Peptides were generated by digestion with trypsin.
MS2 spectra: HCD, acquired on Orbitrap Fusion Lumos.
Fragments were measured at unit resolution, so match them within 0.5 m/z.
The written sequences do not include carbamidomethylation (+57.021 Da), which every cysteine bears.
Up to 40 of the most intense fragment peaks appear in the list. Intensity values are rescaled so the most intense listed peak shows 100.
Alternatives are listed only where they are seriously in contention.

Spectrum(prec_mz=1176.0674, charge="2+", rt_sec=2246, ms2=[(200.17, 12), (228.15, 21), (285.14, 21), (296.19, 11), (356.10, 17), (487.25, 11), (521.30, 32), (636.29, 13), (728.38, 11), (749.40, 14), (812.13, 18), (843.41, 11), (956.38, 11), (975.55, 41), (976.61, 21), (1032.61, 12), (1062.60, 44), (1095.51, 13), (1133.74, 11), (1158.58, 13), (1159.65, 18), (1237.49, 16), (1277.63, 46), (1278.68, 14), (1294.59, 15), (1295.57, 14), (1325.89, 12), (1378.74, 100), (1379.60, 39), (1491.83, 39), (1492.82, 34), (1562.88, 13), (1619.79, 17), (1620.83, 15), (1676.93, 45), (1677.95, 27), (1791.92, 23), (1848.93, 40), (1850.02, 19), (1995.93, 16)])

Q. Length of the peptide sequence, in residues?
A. Peptide length = 23 residues.

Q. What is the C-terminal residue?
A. That is arginine (R).

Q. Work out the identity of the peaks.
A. 521.30 y4, 636.29 y5 +D, 749.40 y6 +L, 975.55 y8 +PE, 1062.60 y9 +S, 1277.63 y11 +TN, 1378.74 y12 +T, 1491.83 y13 +I, 1562.88 y14 +A, 1619.79 y15 +G, 1676.93 y16 +G, 1791.92 y17 +D, 1848.93 y18 +G, 1995.93 y19 +F, 228.15 b2 +NL, 285.14 b3 +G, 356.10 b4 +A, 1159.65 y10-NH3, 843.41 b10-NH3, 956.38 b11-NH3, 200.17 a2, 1158.58 b13-NH3 or y10-H2O, 976.61 y8 13C, 1278.68 y11 13C, 1379.60 y12 13C, 1492.82 y13 13C, 1620.83 y15 13C, 1677.95 y16 13C, 1850.02 y18 13C

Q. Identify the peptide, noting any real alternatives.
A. NLGAFGDGGAITTNSPELDQAFR
P(correct): 0.99

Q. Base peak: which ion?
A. m/z 1378.74 = y12; the last 12 residues (TTNSPELDQAFR), charge 1+.

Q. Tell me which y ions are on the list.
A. y4, y5, y6, y8, y9, y11, y12, y13, y14, y15, y16, y17, y18 and y19.

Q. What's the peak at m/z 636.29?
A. What appears at m/z 636.29 is y5, namely the last 5 residues (DQAFR), charge 1+.

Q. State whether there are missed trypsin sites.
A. No, none.